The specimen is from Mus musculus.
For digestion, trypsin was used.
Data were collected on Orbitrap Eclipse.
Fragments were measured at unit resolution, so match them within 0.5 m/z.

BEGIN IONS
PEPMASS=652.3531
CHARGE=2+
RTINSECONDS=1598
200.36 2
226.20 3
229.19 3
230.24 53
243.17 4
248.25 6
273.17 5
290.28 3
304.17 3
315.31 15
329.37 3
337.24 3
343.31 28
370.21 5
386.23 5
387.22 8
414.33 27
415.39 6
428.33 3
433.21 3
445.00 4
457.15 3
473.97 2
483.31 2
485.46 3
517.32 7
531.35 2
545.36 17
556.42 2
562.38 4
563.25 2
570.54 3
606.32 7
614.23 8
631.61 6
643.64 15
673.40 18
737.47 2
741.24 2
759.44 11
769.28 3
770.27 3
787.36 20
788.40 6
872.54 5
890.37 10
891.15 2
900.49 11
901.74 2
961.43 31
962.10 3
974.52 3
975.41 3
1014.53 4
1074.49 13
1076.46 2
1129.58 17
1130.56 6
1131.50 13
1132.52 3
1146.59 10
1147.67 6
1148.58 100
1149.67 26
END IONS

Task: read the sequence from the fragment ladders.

With m/z 652.3531 and charge 2+, the precursor has a neutral mass of 1302.692 Da.

In the y series, reading runs from the C-terminus and begins at water plus a proton (19.018):
y2 290.28: +271.26 = tentatively D + R, order unknown
y 759.44: +469.16 = unidentified residues
y 890.37: +130.93 = M
y 961.43: +71.06 = A
From the last y ion to the whole peptide (MH+): 342.27 = L/I with the terminal +229.16

The b series goes from the N-terminus, and its starting value is a proton (1.007):
b1 343.31: +342.30 = L/I with the terminal +229.16
b2 414.33: +71.02 = A
b3 545.36: +131.03 = M
b4 673.40: +128.04 = Q
b5 787.36: +113.96 = N
b6 900.49: +113.13 = L/I
b7 1014.53: +114.04 = N
b8 1129.58: +115.05 = D
Gap from the last b ion to MH+ - H2O: 156.11 = R

[TMT6plex]-LAMQNLNDR is the matched peptide, and its calculated mass is 1302.692 Da. The steps do not tell L from I, so the letters chosen there are not shown by the ladders.

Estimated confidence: 99%
Annotation: 290.28 -> y(2) +DR; 759.44 -> y(6); 890.37 -> y(7) +M; 961.43 -> y(8) +A; 343.31 -> b(1) +[TMT6plex]-L; 414.33 -> b(2) +A; 545.36 -> b(3) +M; 673.40 -> b(4) +Q; 787.36 -> b(5) +N; 900.49 -> b(6) +L; 1014.53 -> b(7) +N; 1129.58 -> b(8) +D; 273.17 -> y(2)-NH3; 387.22 -> y(3)-NH3; 614.23 -> y(5)-NH3; 315.31 -> a(1); 643.64 -> precursor-H2O 2+; 415.39 -> b(2) isotope; 788.40 -> b(5) isotope; 1130.56 -> b(8) isotope